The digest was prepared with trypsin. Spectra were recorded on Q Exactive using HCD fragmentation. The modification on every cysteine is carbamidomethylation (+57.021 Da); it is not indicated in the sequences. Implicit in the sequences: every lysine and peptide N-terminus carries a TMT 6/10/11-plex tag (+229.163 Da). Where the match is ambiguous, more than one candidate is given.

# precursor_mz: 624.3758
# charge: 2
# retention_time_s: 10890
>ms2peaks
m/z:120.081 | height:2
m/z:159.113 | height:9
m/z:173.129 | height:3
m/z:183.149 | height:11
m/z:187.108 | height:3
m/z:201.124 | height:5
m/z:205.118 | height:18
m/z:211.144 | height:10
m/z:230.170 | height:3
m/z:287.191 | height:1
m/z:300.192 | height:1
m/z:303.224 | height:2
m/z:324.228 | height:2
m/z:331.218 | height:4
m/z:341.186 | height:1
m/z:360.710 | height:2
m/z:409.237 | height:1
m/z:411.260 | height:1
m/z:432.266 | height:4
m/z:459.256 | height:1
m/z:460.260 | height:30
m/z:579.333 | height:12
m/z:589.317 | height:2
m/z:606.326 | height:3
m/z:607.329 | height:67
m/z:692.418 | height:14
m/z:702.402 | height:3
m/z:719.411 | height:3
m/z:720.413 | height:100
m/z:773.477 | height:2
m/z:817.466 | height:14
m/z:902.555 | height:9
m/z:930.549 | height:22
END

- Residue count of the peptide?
  It has 9 residues.

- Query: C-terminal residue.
  Valine [V].

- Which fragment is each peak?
  205.118 y2; 331.218 b1; 460.260 b2; 607.329 b3; 720.413 b4; 817.466 b5; 930.549 b6; 187.108 y2-H2O; 300.192 y3-H2O; 589.317 b3-H2O; 702.402 b4-H2O; 303.224 a1; 432.266 a2; 579.333 a3; 692.418 a4; 902.555 a6; 173.129 internal-LS-CO; 183.149 internal-LP-CO; 201.124 internal-LS; 211.144 internal-LP; 324.228 internal-LPL; 411.260 internal-PLLS; 120.081 imm. F; 230.170 whole tag

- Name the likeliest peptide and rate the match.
  TEFLPLLSV
Estimated confidence: 0.99